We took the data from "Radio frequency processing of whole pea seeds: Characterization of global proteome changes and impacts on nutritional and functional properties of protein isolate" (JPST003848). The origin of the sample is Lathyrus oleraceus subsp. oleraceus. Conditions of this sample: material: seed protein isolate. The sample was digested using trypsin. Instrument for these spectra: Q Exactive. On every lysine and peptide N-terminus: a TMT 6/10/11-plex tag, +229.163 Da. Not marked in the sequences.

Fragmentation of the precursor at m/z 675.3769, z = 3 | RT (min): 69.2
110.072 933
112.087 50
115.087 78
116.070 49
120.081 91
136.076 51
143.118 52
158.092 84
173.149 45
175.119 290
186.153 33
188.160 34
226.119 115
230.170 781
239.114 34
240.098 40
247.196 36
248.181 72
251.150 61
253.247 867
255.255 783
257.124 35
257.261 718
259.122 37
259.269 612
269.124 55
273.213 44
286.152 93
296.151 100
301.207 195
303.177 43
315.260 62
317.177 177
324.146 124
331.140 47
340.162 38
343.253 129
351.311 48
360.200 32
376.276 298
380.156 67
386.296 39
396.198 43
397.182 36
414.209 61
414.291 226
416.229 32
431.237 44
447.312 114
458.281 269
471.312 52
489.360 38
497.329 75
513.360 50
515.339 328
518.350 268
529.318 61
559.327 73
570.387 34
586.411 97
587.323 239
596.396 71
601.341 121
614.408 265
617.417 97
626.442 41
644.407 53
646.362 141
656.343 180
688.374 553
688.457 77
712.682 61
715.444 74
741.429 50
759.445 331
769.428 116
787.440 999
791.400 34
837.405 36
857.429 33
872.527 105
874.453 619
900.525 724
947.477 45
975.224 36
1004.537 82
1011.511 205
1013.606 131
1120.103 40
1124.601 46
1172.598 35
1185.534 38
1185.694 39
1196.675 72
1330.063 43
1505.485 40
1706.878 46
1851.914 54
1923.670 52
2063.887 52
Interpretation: LDESLLIHWSGIQQR
Match probability: 99%
Modifications: only the fixed ones; Molecular formula: C88[13C]4H147N24[15N]O26; Explained intensity: 47%; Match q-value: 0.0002; Protein: Monocopper oxidase-like protein sku5 (KIW84_042154, A0A9D4XCA5); Taxon: Pisum sativum; Precursor neutral mass: 2023.109 Da; Order taken from the database: S4-L5, G11-I12
Peaks accounted for: {"imm. H": 110.072, "imm. R-NH3": 112.087, "y1-NH3": 158.092, "y1": 175.119, "cleaved tag": 230.170, "y2-NH3": 286.152, "y2": 303.177, "a1": 315.260, "int. WSG": 331.140, "b1": 343.253, "y3-NH3": 414.209, "y3": 431.237, "b2": 458.281, "a3": 559.327, "b3": 587.323, "y5": 601.341, "b4-H2O": 656.343, "y6": 688.374, "a5": 759.445, "b5-H2O": 769.428, "b5": 787.440, "y7-NH3": 857.429, "a6": 872.527, "y7": 874.453, "b6": 900.525, "y8": 1011.511, "b7": 1013.606, "y9": 1124.601}